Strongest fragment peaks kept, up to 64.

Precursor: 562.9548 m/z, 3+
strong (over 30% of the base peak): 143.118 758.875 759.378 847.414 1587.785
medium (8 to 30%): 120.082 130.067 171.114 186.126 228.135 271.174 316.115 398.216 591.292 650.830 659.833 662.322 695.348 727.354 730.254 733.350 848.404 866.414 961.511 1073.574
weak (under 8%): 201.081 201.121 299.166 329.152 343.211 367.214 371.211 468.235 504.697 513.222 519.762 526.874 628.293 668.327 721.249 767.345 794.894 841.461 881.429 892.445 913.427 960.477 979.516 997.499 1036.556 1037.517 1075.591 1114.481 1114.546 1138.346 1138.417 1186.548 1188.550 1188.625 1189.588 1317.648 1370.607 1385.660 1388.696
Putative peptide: VAGAAEDLLNAASHYGK
How sure: very high
Chemical formula: C73H115N21O25 | Precursor mass error: +3.1 ppm
Matched peaks: 143.118 = a2+; 171.114 = b2+; 186.126 = y2-H2O+; 228.135 = b3+; 271.174 = a4+; 299.166 = b4+; 316.115 = internal-AED; 591.292 = y5+; 662.322 = y6+; 727.354 = b8+; 733.350 = y7+; 758.875 = y15++; 847.414 = y8+; 960.477 = y9+; 1073.574 = y10+; 1317.648 = y12+; 1388.696 = y13+; 1587.785 = y16+

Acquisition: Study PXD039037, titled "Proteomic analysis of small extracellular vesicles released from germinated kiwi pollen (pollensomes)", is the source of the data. The origin of the sample is Actinidia chinensis. Sample details: material: extracellular vesicles from pollen; treatment: germinated pollen; medium: germination medium (10% sucrose, boric acid, calcium nitrate). Proteolysis: trypsin. Note that the instrument was TripleTOF 6600.